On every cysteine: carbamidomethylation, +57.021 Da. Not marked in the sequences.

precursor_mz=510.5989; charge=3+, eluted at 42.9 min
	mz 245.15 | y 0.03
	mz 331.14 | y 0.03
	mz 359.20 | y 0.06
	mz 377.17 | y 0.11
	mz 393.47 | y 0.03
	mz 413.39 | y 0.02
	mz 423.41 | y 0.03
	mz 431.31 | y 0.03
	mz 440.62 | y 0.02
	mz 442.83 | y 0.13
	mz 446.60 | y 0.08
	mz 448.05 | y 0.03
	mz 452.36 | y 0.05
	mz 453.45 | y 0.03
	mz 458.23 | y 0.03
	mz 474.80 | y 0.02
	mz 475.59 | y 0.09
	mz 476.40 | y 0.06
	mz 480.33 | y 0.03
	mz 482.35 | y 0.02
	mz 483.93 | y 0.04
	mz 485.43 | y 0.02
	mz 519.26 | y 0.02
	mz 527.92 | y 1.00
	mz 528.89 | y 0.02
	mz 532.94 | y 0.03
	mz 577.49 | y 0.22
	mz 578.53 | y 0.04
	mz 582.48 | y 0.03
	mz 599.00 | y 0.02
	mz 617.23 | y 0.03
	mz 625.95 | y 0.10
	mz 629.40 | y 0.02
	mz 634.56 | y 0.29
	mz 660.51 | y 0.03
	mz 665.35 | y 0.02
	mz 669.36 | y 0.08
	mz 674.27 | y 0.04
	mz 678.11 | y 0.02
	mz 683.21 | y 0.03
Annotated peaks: 331.14 [y2] | 377.17 [b3] | 442.83 [y7 2+] | 527.92 [y9 2+] | 577.49 [y10 2+] | 634.56 [y11 2+]
Likeliest peptide: (+27.99)-FSNVGLVHTSERR
Estimated confidence: favoured

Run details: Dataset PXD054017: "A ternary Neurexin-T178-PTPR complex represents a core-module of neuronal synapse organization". The study covers Mus musculus and Rattus norvegicus. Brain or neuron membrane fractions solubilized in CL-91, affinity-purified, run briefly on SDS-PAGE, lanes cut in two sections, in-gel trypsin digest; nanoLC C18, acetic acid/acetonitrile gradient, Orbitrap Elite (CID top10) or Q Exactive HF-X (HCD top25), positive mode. Experimental condition: material: brain membrane fraction; treatment: affinity purification with anti-RTN4R; method: Orbitrap Elite, CID top10. The proteins had been digested by trypsin. Low-resolution MS/MS; allow 0.5 m/z on fragment masses.